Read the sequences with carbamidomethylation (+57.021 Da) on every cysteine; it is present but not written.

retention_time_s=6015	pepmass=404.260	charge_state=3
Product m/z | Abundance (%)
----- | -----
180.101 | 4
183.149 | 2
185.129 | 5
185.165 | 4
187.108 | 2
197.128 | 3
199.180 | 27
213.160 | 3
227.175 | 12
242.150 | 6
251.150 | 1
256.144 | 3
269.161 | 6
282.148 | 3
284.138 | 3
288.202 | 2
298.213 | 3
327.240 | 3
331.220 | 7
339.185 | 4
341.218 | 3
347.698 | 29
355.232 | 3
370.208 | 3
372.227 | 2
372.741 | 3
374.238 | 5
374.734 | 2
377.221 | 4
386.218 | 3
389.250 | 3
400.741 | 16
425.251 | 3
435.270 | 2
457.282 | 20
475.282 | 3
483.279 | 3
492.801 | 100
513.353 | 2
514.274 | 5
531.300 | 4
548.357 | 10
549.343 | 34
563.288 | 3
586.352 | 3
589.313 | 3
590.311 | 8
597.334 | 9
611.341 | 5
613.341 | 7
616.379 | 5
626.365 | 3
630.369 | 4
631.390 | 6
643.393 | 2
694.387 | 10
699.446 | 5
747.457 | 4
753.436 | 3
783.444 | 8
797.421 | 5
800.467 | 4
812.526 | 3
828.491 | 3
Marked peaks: y2+ 331.220, y4+ 531.300, y5+ 630.369, y6++ 372.227, y7+ 800.467, y7++ 400.741, y8++ 457.282, y9++ 492.801, y10++ 549.343, b2+ 227.175, b3+ 298.213, y4-NH3+ 514.274, y5-NH3+ 613.341, y7-NH3+ 783.444, a2+ 199.180, int(LA) 185.129, int(LV-CO) 185.165, int(LV) 213.160, int(ALG) 242.150, int(GLVA) 341.218, int(LALG) 355.232
Top hit: LLALGLVAERR, probability 0.99
Chemical formula: C54H99N17O14 | Calculated monoisotopic mass: 1209.7557 Da | Matched intensity: 59% | Cleavages seen: 8 of 10 | Protein match: Protein timeless homolog (TIMELESS, Q9UNS1) | Protein's organism: Homo sapiens | Precursor neutral mass: 1209.758 Da

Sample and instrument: Sample organism: Homo sapiens. The sample: material: cell lysate tryptic digest; method: 1D RP UHPLC-MS/MS, 240 min gradient. Enzymatic digestion was performed using trypsin. Peptide fragmentation: HCD.